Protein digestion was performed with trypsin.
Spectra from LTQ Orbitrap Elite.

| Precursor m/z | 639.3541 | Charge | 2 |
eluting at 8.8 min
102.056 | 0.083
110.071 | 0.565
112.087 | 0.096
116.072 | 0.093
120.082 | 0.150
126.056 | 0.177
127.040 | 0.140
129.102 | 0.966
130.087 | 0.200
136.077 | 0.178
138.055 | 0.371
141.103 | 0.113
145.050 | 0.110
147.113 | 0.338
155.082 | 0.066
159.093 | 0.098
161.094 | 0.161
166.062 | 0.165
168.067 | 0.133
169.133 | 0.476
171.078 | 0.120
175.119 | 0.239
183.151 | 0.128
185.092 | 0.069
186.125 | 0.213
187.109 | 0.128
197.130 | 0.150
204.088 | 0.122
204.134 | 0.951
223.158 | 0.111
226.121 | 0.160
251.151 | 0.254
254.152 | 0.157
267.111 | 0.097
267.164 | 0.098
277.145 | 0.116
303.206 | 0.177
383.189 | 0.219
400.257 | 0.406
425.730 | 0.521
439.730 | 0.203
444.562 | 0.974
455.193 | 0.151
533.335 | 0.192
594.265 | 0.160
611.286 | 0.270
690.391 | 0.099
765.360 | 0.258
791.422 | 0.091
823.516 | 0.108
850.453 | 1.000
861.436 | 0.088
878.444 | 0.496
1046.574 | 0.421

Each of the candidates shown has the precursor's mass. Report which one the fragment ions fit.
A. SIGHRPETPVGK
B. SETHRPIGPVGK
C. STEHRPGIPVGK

STEHRPGIPVGK, choice C. Matched b and y fragment ions: 6 for A, 9 for B and 11 for C.

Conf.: 99%
Peaks accounted for: 850.453: a8; 129.102: y1-18; 204.134: y2; 110.071: immonium H; 878.444: b8; 400.257: y4; 147.113: y1; 611.286: b5; 765.360: b7; 383.189: b7^2; 186.125: y2-18; 439.730: b8^2; 130.087: y1-17; 303.206: y3; 161.094: a2; 594.265: b5-17; 254.152: int. PVG; 455.193: b4; 187.109: y2-17; 171.078: b2-18; 823.516: y8; 112.087: immonium R-17; 861.436: b8-17; 102.056: immonium E